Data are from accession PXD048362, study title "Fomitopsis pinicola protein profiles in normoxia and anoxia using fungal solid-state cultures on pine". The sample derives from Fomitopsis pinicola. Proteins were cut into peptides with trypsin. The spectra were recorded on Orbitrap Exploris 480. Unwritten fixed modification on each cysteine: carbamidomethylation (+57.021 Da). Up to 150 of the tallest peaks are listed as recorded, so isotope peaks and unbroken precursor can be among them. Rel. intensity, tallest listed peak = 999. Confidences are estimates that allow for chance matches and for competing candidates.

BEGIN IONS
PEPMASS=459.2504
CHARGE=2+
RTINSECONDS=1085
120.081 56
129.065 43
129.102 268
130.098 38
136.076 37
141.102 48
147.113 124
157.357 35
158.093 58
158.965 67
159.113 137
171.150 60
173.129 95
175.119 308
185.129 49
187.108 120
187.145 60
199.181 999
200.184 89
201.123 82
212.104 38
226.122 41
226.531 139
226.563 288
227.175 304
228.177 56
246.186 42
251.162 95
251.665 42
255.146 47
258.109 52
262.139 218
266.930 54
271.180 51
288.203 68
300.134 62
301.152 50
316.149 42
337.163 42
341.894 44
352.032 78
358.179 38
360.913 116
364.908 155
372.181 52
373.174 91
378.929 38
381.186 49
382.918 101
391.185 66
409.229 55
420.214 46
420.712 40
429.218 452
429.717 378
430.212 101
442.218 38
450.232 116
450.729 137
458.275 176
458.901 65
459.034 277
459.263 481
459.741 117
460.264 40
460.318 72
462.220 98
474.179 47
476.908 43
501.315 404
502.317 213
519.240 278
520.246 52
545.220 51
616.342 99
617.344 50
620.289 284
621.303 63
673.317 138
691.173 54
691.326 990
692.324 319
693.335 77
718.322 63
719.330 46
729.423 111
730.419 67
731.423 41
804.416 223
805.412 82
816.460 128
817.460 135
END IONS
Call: LLATGAEDK (prob. 0.99)
Modified residues: none | Molecular formula: C39H68N10O15 | Precursor error: -0.3 ppm | Matched intensity: 41% | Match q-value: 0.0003 | Measured neutral mass: 916.486 Da | Order not shown by the fragments: none
Ions assigned: 129.065 internal GA | 129.102 y1-H2O | 147.113 y1 | 185.129 internal LA | 199.181 a2 | 200.184 a2 iso1 | 227.175 b2 | 228.177 b2 iso1 | 258.109 internal GAE | 262.139 y2 | 301.152 internal ATGA | 337.163 y7-H2O^2+ | 373.174 y3-H2O | 391.185 y3 | 450.729 precursor-NH3^2+ | 462.220 y4 | 519.240 y5 | 520.246 y5 iso1 | 620.289 y6 | 673.317 y7-H2O | 691.326 y7 | 692.324 y7 iso1 | 804.416 y8